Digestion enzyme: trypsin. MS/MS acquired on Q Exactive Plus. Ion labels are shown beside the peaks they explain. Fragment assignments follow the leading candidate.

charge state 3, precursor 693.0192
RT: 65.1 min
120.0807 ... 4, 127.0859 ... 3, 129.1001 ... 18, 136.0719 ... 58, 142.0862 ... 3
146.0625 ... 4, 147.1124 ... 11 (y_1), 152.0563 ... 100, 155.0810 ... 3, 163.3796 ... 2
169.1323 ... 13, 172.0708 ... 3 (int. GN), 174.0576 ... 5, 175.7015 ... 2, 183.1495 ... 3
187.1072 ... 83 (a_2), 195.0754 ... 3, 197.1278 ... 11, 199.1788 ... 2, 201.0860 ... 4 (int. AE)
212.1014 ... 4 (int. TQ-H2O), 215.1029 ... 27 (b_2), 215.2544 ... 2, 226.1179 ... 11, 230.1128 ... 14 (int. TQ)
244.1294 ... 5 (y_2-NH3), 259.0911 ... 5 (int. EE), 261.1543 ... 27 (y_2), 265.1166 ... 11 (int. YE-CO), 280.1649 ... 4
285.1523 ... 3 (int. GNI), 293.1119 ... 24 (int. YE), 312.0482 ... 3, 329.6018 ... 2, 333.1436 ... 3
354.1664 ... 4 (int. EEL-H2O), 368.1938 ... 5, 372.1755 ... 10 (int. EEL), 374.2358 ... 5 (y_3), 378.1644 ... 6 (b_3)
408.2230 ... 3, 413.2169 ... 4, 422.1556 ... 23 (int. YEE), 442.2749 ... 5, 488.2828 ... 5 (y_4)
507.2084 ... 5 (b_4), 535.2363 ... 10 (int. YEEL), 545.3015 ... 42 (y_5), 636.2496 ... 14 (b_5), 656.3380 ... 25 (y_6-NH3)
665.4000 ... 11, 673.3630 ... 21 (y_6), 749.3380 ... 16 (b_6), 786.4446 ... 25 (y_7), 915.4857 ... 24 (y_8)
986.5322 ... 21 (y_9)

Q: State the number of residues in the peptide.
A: 18 residues long.

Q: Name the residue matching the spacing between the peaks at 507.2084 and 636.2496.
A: The gap amounts to 129.0412; the matching residue is glutamate (E) at residue mass 129.0426.

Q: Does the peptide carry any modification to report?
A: No reportable modification.

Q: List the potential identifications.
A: DVYEELLTQAEIQGNINK, firm, 99%

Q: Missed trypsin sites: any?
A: Zero missed sites.

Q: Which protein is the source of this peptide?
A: Ras GTPase-activating-like protein IQGAP1 (IQGAP1, P46940), residues 285 to 302.

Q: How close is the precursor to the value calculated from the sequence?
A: A theoretical m/z of 693.0198 puts the error at -0.8 ppm.

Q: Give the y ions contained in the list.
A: y1, y2, y3, y4, y5, y6, y7, y8 and y9.